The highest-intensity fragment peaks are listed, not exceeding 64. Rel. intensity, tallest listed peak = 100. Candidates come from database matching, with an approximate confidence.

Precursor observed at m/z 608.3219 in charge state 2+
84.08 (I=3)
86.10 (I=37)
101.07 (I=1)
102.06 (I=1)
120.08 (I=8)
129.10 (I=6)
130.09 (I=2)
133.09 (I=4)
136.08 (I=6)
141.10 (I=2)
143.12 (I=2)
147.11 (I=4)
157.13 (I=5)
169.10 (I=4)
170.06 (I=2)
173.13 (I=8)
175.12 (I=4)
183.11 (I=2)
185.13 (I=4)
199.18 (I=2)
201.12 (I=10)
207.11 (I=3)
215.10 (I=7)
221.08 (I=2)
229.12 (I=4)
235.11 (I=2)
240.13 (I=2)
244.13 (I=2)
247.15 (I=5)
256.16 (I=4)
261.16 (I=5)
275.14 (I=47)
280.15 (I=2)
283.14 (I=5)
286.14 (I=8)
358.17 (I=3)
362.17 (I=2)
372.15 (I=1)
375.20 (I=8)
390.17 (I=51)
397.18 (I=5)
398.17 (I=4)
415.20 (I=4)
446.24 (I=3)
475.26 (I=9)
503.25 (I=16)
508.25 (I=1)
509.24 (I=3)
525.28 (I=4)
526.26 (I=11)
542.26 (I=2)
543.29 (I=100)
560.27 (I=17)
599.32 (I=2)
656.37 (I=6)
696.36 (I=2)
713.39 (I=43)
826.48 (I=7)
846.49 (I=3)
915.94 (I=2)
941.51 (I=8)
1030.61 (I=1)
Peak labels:
147.11 → y1 +K
261.16 → y2 +N
375.20 → y3 +N
446.24 → y4 +A
543.29 → y5 +P
656.37 → y6 +I
713.39 → y7 +G
826.48 → y8 +I
941.51 → y9 +D
275.14 → b2 +(fo)-FV
390.17 → b3 +D
503.25 → b4 +I
560.27 → b5 +G
129.10 → y1-H2O
130.09 → y1-NH3
244.13 → y2-NH3
358.17 → y3-NH3
526.26 → y5-NH3
372.15 → b3-H2O
542.26 → b5-H2O
247.15 → a2
362.17 → a3
475.26 → a4
599.32 → precursor-H2O++
141.10 → internal-PA-CO
169.10 → internal-PA
201.12 → internal-DI-CO
215.10 → internal-VD
229.12 → internal-DI
283.14 → internal-PAN
286.14 → internal-DIG
397.18 → internal-PANN
84.08 → immonium K-NH3
86.10 → immonium L/I
120.08 → immonium F
Rank 1: (fo)-FVDIGIPANNK
Match confidence: fairly confident, 90%
Modified residues: formylation on the N-terminus
Monoisotopic mass: 1214.6295 Da
Cleavages seen: 9 of 10
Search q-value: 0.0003

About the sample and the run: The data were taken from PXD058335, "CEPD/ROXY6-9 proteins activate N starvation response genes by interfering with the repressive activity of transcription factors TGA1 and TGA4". Sample organism: Arabidopsis thaliana. The sample was digested using trypsin. Data acquired on Q Exactive HF. Fragment m/z values are singly charged equivalents where a charge could be assigned, and as recorded otherwise.